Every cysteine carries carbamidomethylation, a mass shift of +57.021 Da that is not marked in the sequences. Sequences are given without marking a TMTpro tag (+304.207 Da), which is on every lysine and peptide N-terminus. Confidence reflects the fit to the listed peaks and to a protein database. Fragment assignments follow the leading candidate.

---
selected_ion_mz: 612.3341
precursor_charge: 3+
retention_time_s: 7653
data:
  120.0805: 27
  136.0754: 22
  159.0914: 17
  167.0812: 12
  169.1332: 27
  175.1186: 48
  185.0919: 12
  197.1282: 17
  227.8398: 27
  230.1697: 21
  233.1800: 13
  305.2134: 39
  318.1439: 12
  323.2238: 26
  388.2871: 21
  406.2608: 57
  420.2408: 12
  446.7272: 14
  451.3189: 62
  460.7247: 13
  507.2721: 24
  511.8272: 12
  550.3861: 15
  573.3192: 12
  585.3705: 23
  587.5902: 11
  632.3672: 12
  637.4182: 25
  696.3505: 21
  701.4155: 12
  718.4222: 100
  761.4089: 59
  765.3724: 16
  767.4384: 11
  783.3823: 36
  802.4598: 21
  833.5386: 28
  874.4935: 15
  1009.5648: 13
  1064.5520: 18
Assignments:
451.3189,y1
701.4155,y3
802.4598,y4
420.2408,b1
696.3505,b3
783.3823,b4
460.7247,b5 2+
765.3724,b4-H2O
120.0805,imm(F)
136.0754,imm(Y)
305.2134,intact tag
Peptide call: DFESHITSYK (99%)
Mods: only the fixed ones; Error: +2.5 ppm; Share of listed intensity explained: 29%; Backbone bonds with an ion: 7 of 9; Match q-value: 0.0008; Order not fixed by the main ion series: F2-E3, S8-Y9

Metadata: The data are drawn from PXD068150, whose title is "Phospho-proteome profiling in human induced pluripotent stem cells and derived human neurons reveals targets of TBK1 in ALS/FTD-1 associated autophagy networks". The origin of the sample is Homo sapiens. Experimental condition: method: TMTpro 18-plex, Orbitrap HCD MS2. Proteins were proteolysed with trypsin. Fragmentation was carried out by HCD.